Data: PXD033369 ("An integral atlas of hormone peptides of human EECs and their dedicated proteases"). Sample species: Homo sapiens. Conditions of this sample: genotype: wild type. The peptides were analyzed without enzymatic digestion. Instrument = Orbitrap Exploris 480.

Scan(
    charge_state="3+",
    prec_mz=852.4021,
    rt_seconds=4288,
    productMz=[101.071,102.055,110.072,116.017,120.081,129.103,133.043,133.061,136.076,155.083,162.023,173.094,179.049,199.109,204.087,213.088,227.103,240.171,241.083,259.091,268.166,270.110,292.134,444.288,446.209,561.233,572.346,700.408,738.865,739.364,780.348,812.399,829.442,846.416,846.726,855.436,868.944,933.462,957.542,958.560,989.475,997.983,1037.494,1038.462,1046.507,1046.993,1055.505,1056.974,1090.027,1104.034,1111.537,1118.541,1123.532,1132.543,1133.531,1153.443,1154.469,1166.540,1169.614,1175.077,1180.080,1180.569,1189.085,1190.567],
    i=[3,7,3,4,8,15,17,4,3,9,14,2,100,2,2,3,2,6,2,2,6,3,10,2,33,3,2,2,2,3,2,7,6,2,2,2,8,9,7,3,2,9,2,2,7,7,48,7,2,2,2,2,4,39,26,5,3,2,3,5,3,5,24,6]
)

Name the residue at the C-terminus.
C = cysteine.

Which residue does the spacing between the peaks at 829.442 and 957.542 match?
The spacing comes out at 128.100. That corresponds to lysine (K), residue mass 128.095.

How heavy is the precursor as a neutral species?
Computed: 2554.184 Da. Method: (m/z − 1.00728) × 3.

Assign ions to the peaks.
179.049 = y1 +C(cam); 292.134 = y2 +I; 446.209 = y4 +PG; 561.233 = y5 +D; 444.288 = b4; 572.346 = b5 +Q; 700.408 = b6 +Q; 829.442 = b7 +E; 957.542 = b8 +K; 1169.614 = b10 +PD; 738.865 = b12²⁺ +FC(cam); 812.399 = b13²⁺ +F; 868.944 = b14²⁺ +L; 933.462 = b15²⁺ +E; 997.983 = b16²⁺ +E; 1055.505 = b17²⁺ +D; 1104.034 = b18²⁺ +P; 1132.543 = b19²⁺ +G; 1189.085 = b20²⁺ +I; 989.475 = b16-NH3²⁺; 1046.507 = b17-H2O²⁺; 1046.993 = b17-NH3²⁺; 1123.532 = b19-H2O²⁺; 1180.080 = b20-H2O²⁺; 1180.569 = b20-NH3²⁺; 846.726 = prec-NH3³⁺; 155.083 = int(PG); 213.088 = int(PD); 241.083 = int(EE-H2O); 259.091 = int(EE); 268.166 = int(PGI); 270.110 = int(DPG); 101.071 = Q immonium; 102.055 = E immonium; 120.081 = F immonium; 133.043 = C(cam) immonium; 739.364 = b12²⁺ M+1

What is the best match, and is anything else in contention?
KTTLQQEKPDFC(cam)FLEEDPGIC(cam)
Assignment confidence: 0.99

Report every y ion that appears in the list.
y1, y2, y4 and y5.

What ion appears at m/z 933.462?
m/z: 933.462 | Ion: b15²⁺ | Description: the first 15 residues (KTTLQQEKPDFCFLE), charge 2+

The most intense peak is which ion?
m/z 179.049 represents y1, namely the last residue (C), charge 1+.

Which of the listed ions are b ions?
b4, b5, b6, b7, b8, b10, b12, b13, b14, b15, b16, b17, b18, b19 and b20.